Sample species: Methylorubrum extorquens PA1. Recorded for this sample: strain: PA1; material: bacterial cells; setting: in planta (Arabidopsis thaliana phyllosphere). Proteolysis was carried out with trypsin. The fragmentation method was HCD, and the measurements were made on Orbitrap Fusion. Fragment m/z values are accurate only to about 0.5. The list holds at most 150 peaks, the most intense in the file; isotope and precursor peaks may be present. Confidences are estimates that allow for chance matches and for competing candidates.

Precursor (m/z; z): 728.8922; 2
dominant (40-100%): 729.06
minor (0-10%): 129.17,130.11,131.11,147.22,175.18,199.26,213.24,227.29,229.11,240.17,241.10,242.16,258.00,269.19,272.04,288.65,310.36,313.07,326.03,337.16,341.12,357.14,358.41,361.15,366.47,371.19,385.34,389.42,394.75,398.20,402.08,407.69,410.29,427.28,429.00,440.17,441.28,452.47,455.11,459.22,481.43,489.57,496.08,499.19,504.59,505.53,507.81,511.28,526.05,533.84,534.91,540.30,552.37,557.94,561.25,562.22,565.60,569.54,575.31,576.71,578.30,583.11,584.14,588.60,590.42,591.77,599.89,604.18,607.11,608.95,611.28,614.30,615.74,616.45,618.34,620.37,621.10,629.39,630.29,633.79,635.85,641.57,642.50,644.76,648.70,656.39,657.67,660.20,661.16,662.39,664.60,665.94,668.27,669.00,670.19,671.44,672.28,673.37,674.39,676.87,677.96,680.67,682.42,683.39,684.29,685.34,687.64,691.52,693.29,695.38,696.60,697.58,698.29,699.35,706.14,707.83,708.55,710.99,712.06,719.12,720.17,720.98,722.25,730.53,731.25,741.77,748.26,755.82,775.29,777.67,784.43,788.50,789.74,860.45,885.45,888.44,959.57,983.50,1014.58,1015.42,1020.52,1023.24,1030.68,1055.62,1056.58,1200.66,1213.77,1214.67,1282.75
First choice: LLVVEDDRDINR
Probability: 99%
Modifications: none; Elemental formula: C61H105N19O22; Calculated monoisotopic mass: 1455.7682 Da; Error: +1.2 ppm; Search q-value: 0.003; Stretches of unproven order: V3-E5, R8-D9, I10-N11
Peaks accounted for: 175.18: y1; 402.08: y3; 673.37: y5; 788.50: y6; 394.75: y6++; 452.47: y7++; 227.29: b2; 784.43: b7; 1055.62: b9; 1282.75: b11; 656.39: y5-NH3; 199.26: a2; 720.17: prec-H2O++; 674.39: y5 13C; 1056.58: b9 13C